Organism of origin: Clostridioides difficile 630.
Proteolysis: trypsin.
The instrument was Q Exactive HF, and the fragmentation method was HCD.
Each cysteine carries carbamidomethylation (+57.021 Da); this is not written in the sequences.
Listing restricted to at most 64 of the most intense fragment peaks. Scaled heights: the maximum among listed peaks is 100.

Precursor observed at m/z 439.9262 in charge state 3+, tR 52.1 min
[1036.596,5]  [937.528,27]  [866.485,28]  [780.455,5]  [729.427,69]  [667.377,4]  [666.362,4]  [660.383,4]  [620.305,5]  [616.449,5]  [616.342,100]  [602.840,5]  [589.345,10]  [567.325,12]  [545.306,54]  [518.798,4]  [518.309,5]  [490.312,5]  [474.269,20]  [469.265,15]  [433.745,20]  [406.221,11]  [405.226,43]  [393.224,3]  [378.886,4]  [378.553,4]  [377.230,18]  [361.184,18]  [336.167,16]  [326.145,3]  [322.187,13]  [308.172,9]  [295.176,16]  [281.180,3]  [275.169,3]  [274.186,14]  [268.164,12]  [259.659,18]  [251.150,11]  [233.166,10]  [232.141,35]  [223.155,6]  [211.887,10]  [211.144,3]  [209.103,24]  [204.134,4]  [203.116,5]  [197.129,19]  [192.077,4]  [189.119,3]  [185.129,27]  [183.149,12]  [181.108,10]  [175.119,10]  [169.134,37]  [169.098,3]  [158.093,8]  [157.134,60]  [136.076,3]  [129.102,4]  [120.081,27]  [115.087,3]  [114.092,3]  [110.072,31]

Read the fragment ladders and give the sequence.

The precursor ion at m/z 439.9262 carries charge 3+, so its neutral mass is 1316.757 Da.

y series | from C-terminus | start H2O + H+ (19.018):
y1 175.119: +156.101 = R
y2 232.141: +57.022 = G
y3 361.184: +129.043 = E
y4 474.269: +113.085 = L/I
y5 545.306: +71.037 = A
y6 616.342: +71.036 = A
y7 729.427: +113.085 = L/I
y8 866.485: +137.058 = H
y9 937.528: +71.043 = A
y10 1036.596: +99.068 = V
Last y ion to MH+: 281.17 = an unassigned stretch

Take a proton (1.007) as the start and read the b series from the N-terminus:
b2 185.129: +184.122 = a mass that would fit A + L/I
b ion 589.345: +404.216 = an unassigned stretch

Given the precursor mass, the b ion at 185.129 and the y ion at 1036.596 break bonds that are 97.05 apart: P

Combined: <184.122>PVAHLAALEGR. These steps give only the mass of each gap. Read L as L or I.

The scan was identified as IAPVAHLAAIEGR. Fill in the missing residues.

184.122 Da is IA, whose residues add up to 184.121.
The whole peptide comes to 1316.756 Da, against 1316.757 measured.

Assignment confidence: 0.99
Labelled peaks: 175.119 = y1 | 232.141 = y2 | 361.184 = y3 | 474.269 = y4 | 545.306 = y5 | 616.342 = y6 | 729.427 = y7 | 866.485 = y8 | 433.745 = y8^2+ | 937.528 = y9 | 469.265 = y9^2+ | 1036.596 = y10 | 518.798 = y10^2+ | 567.325 = y11^2+ | 378.553 = y11^3+ | 602.840 = y12^2+ | 185.129 = b2 | 589.345 = b6 | 295.176 = b6^2+ | 158.093 = y1-NH3 | 157.134 = a2 | 169.098 = AP internal | 169.134 = PV-CO internal | 181.108 = AH-CO internal | 197.129 = PV internal | 209.103 = AH internal | 223.155 = HL-CO internal | 251.150 = HL internal | 268.164 = APV internal | 308.172 = VAH internal | 322.187 = AHL internal | 393.224 = AHLA internal | 405.226 = PVAH internal | 518.309 = PVAHL internal | 110.072 = imm H | 378.886 = y11^3+ 13C